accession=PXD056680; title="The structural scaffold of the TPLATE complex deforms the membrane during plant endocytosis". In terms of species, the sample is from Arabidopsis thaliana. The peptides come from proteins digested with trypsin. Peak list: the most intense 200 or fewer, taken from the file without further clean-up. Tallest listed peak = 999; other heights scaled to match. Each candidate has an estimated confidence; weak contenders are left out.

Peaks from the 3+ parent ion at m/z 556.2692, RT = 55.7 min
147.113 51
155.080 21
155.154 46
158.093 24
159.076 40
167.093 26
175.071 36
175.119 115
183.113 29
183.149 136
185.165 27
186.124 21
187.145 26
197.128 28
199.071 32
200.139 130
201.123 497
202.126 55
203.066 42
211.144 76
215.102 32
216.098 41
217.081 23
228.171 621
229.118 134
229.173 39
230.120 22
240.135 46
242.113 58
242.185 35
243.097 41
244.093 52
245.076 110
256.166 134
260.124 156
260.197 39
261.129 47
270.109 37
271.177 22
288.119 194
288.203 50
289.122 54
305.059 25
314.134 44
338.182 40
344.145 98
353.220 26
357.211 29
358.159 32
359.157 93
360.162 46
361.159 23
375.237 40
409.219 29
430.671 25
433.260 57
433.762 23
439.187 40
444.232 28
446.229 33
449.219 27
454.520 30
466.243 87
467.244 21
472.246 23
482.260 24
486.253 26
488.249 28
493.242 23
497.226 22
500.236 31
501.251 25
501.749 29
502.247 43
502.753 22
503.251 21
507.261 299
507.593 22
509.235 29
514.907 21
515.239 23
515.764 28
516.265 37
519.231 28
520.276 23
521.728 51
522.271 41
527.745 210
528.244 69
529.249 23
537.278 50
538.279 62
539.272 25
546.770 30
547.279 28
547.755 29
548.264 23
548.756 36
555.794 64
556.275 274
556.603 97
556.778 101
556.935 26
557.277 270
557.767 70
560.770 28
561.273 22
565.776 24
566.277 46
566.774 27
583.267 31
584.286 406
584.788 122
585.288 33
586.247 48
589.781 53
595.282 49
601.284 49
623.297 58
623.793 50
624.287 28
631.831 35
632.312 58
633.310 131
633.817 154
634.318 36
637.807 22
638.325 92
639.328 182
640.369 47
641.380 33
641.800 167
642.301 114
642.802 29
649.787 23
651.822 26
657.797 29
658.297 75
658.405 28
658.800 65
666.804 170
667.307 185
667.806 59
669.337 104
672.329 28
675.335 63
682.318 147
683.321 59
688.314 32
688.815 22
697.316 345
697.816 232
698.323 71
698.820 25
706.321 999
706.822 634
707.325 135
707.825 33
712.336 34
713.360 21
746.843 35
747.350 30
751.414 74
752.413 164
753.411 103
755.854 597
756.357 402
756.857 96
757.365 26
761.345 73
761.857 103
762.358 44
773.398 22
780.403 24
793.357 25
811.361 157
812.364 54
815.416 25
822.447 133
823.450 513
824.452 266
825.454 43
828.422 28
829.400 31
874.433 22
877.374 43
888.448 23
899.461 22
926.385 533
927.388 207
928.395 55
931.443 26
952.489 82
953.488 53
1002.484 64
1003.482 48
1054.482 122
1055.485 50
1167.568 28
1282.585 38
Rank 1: (cam)-VVEDLKDESEQYR
Conf.: 75%
Annotated peaks:
y1 175.119
y2 338.182
y3 466.243
y4 595.282
y5 682.318
y6 811.361
y7 926.385
y8 1054.482
y8²⁺ 527.745
y9 1167.568
y9²⁺ 584.286
y10 1282.585
y10²⁺ 641.800
y11²⁺ 706.321
y12²⁺ 755.854
b2 256.166
b4 500.236
b8²⁺ 493.242
b10²⁺ 601.284
b12²⁺ 746.843
y1-NH3 158.093
y3-NH3 449.219
y8-NH3²⁺ 519.231
y11-H2O²⁺ 697.316
a2 228.171
a3 357.211
int(ES-H2O) 199.071
int(VE-CO) 201.123
int(ES) 217.081
int(VE) 229.118
int(LK) 242.185
int(ED) 245.076
int(VED) 344.145
int(EDL) 358.159
int(EDLK) 486.253
int(VE-CO)+i 202.126
a2+i 229.173
int(VE)+i 230.120
y3+i 467.244
y8²⁺+i 528.244
y9²⁺+i 584.788
y9²⁺+2i 585.288
y10²⁺+i 642.301
y10²⁺+2i 642.802
y5+i 683.321
y11-H2O²⁺+i 697.816
y11-H2O²⁺+2i 698.323
y11-H2O²⁺+3i 698.820
y11²⁺+i 706.822
y11²⁺+2i 707.325
y11²⁺+3i 707.825
b12²⁺+i 747.350
y12²⁺+i 756.357
y12²⁺+2i 756.857
y12²⁺+3i 757.365
y6+i 812.364
y7+i 927.388
y7+2i 928.395
y8+i 1055.485